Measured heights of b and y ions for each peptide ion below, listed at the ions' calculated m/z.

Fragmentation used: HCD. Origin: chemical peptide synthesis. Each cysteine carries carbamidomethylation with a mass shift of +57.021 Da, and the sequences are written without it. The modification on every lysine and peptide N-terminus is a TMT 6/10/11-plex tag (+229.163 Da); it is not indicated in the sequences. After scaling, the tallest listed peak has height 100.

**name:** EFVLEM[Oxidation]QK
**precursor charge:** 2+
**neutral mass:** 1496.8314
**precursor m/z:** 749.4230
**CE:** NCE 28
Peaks
(605.350,100) b3; (359.213,89) b1; (506.281,86) b2; (847.476,71) b5; (718.434,59) b4; (376.276,42) y1
(504.334,33) y2; (893.496,18) y5; (780.412,14) y4; (651.370,13) y3; (1139.633,10) y7; (992.565,8) y6
(994.512,6) b6; (1122.570,5) b7
//

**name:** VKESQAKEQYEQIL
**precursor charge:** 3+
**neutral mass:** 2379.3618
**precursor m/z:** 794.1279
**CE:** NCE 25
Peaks
(1068.599,100) b12^2; (1004.570,86) b11^2; (245.186,57) y2; (729.966,57) b7^2; (408.273,43) b3^2; (858.517,43) b9^2
(940.048,43) b10^2; (515.818,29) b5^2; (132.102,14) y1; (373.245,14) y3; (451.789,14) b4^2; (551.337,14) b6^2
//

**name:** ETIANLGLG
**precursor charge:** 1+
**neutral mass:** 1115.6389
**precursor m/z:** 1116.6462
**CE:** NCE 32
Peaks
(758.441,100) y8; (644.382,59) b4; (573.345,52) b3; (871.509,50) b6; (928.530,50) b7; (460.260,45) b2
(1041.614,24) b8; (359.213,19) b1
//

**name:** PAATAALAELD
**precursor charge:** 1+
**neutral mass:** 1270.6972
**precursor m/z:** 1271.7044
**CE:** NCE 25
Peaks
(1025.583,100) b9; (825.503,92) b7; (1138.667,84) b10; (896.540,78) b8; (712.419,56) b6; (641.382,32) b5
(570.345,20) b4; (469.297,18) b3; (398.260,13) b2
//